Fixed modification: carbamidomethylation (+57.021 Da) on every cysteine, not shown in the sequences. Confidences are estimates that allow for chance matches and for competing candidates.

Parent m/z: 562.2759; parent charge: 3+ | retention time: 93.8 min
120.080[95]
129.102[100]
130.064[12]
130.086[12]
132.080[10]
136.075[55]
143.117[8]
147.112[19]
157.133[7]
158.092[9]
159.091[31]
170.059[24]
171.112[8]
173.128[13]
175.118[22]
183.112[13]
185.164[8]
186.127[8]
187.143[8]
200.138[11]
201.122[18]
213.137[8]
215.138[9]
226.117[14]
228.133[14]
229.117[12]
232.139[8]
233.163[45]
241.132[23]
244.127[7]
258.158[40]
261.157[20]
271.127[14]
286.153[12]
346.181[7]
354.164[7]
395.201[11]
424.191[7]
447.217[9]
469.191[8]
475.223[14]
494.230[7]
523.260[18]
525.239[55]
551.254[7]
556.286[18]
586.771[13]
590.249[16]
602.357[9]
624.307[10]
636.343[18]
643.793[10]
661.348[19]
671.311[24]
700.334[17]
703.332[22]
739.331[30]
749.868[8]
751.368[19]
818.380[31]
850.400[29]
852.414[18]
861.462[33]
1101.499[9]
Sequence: WVLNAGGHFIDENGR - very high, 99%
Modified residues: none | Molecular formula: C75H109N23O22 | Monoisotopic mass: 1683.8118 Da | Mass error: -3.5 ppm | Explained intensity: 32% | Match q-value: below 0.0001 | Protein match: UDP-N-acetylhexosamine pyrophosphorylase (UAP1, A0A671W0J6) | Position in protein: 437-451 | Measured neutral mass: 1683.806 Da | Order not fixed by the main ion series: none
Fragment annotation:
m/z 175.118: y1 +R
m/z 232.139: y2 +G
m/z 346.181: y3 +N
m/z 475.223: y4 +E
m/z 590.249: y5 +D
m/z 703.332: y6 +I
m/z 850.400: y7 +F
m/z 494.230: y8(2+) +H
m/z 1101.499: y10 +GG
m/z 551.254: y10(2+)
m/z 586.771: y11(2+) +A
m/z 643.793: y12(2+) +N
m/z 700.334: y13(2+) +L
m/z 749.868: y14(2+) +V
m/z 286.153: b2 +WV
m/z 158.092: y1-NH3
m/z 624.307: b6-NH3
m/z 258.158: a2
m/z 120.080: immonium F
m/z 159.091: immonium W

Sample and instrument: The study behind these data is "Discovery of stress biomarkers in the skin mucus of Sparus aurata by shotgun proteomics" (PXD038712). Biological source: Sparus aurata. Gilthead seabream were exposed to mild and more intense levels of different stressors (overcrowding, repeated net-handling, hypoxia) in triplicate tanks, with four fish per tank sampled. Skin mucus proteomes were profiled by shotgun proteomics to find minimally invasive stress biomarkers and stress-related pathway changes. Sample details: material: skin mucus; treatment: hypoxia. Digestion of the proteins employed trypsin. Recorded on Q Exactive.